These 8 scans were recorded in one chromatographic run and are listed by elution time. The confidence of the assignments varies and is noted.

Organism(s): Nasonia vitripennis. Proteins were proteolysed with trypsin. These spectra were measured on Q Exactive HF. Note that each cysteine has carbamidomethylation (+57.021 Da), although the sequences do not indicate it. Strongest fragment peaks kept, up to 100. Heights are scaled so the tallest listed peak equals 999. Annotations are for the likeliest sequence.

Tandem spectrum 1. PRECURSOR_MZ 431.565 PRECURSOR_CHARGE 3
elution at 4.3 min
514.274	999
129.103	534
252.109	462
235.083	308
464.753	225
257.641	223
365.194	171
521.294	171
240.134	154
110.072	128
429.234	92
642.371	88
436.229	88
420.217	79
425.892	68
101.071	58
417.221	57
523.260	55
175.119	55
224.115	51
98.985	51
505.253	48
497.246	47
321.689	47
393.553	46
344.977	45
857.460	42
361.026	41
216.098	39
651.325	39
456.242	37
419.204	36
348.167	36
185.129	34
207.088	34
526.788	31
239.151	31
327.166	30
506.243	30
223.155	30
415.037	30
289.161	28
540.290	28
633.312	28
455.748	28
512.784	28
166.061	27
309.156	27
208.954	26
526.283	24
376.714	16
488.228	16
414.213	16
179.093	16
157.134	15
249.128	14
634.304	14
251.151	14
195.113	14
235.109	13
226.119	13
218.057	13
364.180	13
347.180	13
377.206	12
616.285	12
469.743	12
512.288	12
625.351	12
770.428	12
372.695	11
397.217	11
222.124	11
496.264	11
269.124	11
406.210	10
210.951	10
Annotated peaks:
immonium Q: 101.071
immonium H: 110.072
int(IA-CO): 157.134
y1: 175.119
int(IA): 185.129
int(SQ): 216.098
int(HI-CO): 223.155
a2: 224.115
int(PQ): 226.119
b2-NH3: 235.083
y4-NH3++: 249.128
int(HI): 251.151
b2: 252.109
y4++: 257.641
y2: 289.161
y5++: 321.689
b3-H2O: 347.180
b3-NH3: 348.167
b3: 365.194
y6-NH3++: 377.206
y10+++: 393.553
y3: 417.221
b4-NH3: 419.204
parent-NH3+++: 425.892
y7++: 429.234
b4: 436.229
y8-H2O++: 455.748
y8-NH3++: 456.242
y8++: 464.753
y4-H2O: 496.264
y4-NH3: 497.246
b5-H2O: 505.253
y9-H2O++: 512.288
y9-NH3++: 512.784
y4: 514.274
y9++: 521.294
b5: 523.260
b6-H2O: 633.312
y5: 642.371
b6: 651.325
y6: 770.428
y7: 857.460
Candidate: NHIASQKPQNR
Estimated confidence: 99%
Next best: none
Modifications: none

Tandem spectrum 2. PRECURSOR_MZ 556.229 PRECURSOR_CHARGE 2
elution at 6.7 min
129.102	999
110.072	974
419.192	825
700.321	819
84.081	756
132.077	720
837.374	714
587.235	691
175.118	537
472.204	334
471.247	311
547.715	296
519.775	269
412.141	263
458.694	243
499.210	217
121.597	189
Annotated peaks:
immonium H: 110.072
y1: 175.118
b3: 412.141
y6++: 419.192
y3: 472.204
y7++: 499.210
parent-NH3++: 547.715
y4: 587.235
y5: 700.321
y6: 837.374
Candidate: NCHLDCHR
Estimated confidence: 99%
Next best: none
Modifications: only the fixed ones

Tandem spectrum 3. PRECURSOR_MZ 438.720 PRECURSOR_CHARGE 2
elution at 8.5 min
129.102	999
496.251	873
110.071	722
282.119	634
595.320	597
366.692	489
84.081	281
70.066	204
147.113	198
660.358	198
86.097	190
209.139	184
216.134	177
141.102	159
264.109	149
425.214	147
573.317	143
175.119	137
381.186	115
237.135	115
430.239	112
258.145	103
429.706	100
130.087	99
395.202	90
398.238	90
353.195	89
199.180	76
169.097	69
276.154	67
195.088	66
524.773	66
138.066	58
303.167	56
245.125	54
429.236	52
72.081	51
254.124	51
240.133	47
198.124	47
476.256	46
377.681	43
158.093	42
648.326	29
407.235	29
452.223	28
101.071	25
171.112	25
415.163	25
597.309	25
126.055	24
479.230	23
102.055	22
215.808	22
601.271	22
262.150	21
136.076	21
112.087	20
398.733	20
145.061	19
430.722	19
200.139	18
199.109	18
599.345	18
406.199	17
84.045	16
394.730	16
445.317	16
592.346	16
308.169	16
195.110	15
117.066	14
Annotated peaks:
immonium V: 72.081
immonium H: 110.071
immonium R-NH3: 112.087
a2: 117.066
immonium Y: 136.076
b2: 145.061
y1-NH3: 158.093
int(VA): 171.112
y1: 175.119
int(GH): 195.088
int(HV-CO): 209.139
int(HV): 237.135
y2-NH3: 245.125
a3: 254.124
y2: 262.150
b3-H2O: 264.109
b3: 282.119
int(HVA): 308.169
a4: 353.195
y6++: 366.692
b4: 381.186
y7++: 395.202
y3: 425.214
b5: 452.223
y4-NH3: 479.230
y4: 496.251
y5: 595.320
Candidate: SGHVAYSR
Estimated confidence: 99%
Next best: none
Modifications: none

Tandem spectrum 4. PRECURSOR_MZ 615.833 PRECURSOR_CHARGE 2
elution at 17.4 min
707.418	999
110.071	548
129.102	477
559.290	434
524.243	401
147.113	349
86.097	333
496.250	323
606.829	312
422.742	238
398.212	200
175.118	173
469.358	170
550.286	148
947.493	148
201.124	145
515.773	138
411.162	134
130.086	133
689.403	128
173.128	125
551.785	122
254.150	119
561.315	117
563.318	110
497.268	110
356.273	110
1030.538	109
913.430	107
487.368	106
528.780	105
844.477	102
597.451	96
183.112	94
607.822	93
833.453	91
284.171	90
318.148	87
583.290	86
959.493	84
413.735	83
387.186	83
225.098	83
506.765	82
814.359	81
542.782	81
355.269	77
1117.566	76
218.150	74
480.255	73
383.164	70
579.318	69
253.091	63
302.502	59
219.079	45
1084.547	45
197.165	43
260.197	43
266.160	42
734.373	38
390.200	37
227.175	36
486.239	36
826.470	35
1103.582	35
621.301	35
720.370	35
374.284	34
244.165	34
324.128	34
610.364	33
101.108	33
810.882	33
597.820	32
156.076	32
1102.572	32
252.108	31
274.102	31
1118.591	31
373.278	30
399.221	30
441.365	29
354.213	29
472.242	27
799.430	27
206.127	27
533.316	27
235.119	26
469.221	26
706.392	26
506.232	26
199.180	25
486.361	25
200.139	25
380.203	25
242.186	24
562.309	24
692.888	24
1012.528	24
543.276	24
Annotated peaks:
immonium L/I: 86.097
immonium K: 101.108
immonium H: 110.071
y1-H2O: 129.102
y1-NH3: 130.086
y1: 147.113
a2: 173.128
b2-H2O: 183.112
b2: 201.124
int(DH-CO): 225.098
int(HP): 235.119
a3: 244.165
int(GGH): 252.108
int(DH): 253.091
b3-H2O: 254.150
y2-H2O: 266.160
int(SAD): 274.102
y2: 284.171
int(ADH): 324.128
y7++: 354.213
y4-H2O: 380.203
b4: 387.186
y4: 398.212
int(SADH): 411.162
y8++: 422.742
y9++: 480.255
a5: 496.250
b5-H2O: 506.232
y10-H2O++: 506.765
y10++: 515.773
b5: 524.243
b11++: 542.782
y11-H2O++: 550.286
y11++: 559.290
int(PLVGGH): 561.315
parent-H2O++: 606.829
y6: 610.364
b6: 621.301
y7: 707.418
b7: 734.373
b8: 833.453
y8: 844.477
b10: 947.493
y9: 959.493
y10-H2O: 1012.528
y10: 1030.538
b11: 1084.547
y11: 1117.566
Candidate: ISADHPLVGGHK
Estimated confidence: 99%
Next best: none
Modifications: none

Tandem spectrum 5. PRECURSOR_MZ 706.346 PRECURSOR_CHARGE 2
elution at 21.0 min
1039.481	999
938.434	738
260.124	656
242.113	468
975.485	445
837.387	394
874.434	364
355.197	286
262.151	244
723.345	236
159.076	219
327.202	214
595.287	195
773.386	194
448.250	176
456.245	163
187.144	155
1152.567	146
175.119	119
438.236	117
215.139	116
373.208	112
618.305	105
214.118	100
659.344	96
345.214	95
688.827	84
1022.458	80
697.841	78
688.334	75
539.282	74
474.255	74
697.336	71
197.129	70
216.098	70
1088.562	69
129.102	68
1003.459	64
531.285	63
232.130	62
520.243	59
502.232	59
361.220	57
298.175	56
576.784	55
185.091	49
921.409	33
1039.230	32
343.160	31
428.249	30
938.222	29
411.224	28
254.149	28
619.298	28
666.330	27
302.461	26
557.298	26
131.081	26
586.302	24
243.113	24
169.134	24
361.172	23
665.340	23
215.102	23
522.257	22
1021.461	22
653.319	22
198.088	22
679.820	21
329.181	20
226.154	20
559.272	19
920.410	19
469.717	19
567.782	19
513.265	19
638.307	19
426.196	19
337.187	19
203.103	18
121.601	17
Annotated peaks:
a2: 131.081
b2: 159.076
y1: 175.119
int(TT-H2O): 185.091
int(TL-CO): 187.144
int(TL-H2O): 197.129
int(TN-H2O): 198.088
int(TT): 203.103
int(TL): 215.139
int(TN): 216.098
a3: 232.130
b3-H2O: 242.113
b3: 260.124
y2: 262.151
a4: 345.214
b4-H2O: 355.197
y3: 361.220
b4: 373.208
y4: 448.250
b5-H2O: 456.245
y8++: 469.717
b5: 474.255
y9++: 520.243
y5-CH4SO: 531.285
b6-H2O: 557.298
y10-H2O++: 567.782
y10++: 576.784
y5: 595.287
y11-H2O++: 618.305
y6-CH4SO: 659.344
parent-H2O++: 697.336
parent-H2O++ M+1: 697.841
y6: 723.345
y7-CH4SO: 773.386
y7: 837.387
y8-CH4SO: 874.434
y8-NH3: 921.409
y8: 938.434
y9-CH4SO: 975.485
y9-NH3: 1022.458
y9: 1039.481
y10-CH4SO: 1088.562
y10: 1152.567
Candidate: TGTLTTNQM[+15.9949]SVSR
Estimated confidence: 99%
Next best: none
Modifications: oxidation on M9

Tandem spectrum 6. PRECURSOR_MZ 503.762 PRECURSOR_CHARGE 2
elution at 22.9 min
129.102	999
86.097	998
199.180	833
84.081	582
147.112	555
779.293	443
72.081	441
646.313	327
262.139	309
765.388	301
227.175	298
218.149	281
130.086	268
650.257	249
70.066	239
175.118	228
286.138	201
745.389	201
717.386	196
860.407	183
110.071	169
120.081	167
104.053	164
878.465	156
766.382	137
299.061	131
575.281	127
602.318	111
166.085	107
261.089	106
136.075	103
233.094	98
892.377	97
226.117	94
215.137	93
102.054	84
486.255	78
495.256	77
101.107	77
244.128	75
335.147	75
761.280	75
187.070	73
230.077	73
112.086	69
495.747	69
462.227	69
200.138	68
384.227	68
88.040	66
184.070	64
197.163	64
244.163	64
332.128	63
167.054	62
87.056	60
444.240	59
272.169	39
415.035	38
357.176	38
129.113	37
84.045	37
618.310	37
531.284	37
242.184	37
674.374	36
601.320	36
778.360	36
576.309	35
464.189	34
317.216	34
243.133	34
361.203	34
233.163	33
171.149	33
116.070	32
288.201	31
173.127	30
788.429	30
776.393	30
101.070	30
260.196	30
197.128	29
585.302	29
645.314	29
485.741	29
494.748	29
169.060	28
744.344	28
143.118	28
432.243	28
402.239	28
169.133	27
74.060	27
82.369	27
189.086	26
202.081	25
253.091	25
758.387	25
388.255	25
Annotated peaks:
immonium V: 72.081
immonium K-NH3: 84.081
immonium D: 88.040
immonium K: 101.107
immonium M: 104.053
immonium R-NH3: 112.086
y1-H2O: 129.102
a1: 129.113
y1-NH3: 130.086
y1: 147.112
y2-H2O: 244.128
y2: 262.139
int(AVD): 286.138
y3: 361.203
y4: 432.243
b4: 444.240
parent-H2O++: 494.748
b5: 575.281
b6: 646.313
a7: 717.386
b7: 745.389
b8: 860.407
Candidate: RGVMMAVDK
Estimated confidence: 98%
Next best: none
Modifications: none
Looks chimeric with: LLEGEECR (2+), giving y1 175.118, b2 227.175, y2 335.147, y3 464.189, y5 650.257, y6 779.293, y7 892.377

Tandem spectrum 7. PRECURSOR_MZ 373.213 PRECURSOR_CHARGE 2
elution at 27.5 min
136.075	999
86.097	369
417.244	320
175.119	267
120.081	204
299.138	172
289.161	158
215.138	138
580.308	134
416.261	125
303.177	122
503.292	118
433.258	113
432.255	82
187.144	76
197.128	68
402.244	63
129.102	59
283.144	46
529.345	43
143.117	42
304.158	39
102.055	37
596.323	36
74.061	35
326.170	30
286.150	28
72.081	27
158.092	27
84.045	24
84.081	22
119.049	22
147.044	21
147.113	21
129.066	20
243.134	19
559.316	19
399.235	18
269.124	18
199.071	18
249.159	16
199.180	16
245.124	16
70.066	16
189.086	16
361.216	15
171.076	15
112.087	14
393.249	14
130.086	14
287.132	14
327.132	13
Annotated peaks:
immonium T: 74.061
immonium E-H2O: 84.045
immonium L/I: 86.097
a1: 102.055
immonium R-NH3: 112.087
y1-NH3: 158.092
y1: 175.119
a2: 215.138
b2: 243.134
y3: 289.161
b3-H2O: 326.170
y4: 402.244
y5: 503.292
Candidate: EITIGGR
Estimated confidence: 80%
Next best: none

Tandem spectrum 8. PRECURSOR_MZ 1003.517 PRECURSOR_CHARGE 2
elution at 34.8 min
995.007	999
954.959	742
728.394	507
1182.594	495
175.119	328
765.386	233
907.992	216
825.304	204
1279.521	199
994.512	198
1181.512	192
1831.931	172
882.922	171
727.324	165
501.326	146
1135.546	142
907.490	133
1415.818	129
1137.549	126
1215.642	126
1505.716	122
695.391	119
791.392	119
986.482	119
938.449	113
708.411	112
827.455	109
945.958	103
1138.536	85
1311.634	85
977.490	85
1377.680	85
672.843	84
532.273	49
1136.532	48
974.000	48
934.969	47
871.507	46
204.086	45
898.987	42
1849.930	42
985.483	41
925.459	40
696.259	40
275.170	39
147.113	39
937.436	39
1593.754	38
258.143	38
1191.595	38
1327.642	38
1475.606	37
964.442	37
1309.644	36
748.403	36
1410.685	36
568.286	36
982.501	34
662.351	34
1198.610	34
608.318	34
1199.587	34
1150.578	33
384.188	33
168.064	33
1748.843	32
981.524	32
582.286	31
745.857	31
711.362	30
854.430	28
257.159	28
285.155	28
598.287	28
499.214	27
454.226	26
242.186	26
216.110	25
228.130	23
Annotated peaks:
y1: 175.119
b2: 242.186
int(KGA): 257.159
y4: 501.326
y10++: 608.318
b6: 662.351
y11++: 672.843
b7: 791.392
y14++: 854.430
y7: 871.507
y15++: 882.922
y16-NH3++: 938.449
parent-H2O++: 994.512
parent-NH3++: 995.007
b10: 1135.546
y10-NH3: 1198.610
y10: 1215.642
y11-NH3: 1327.642
b13: 1505.716
b16: 1831.931
Candidate: LKGAYEESQEQLEAVRR
Estimated confidence: 90%
Next best: none
Modifications: none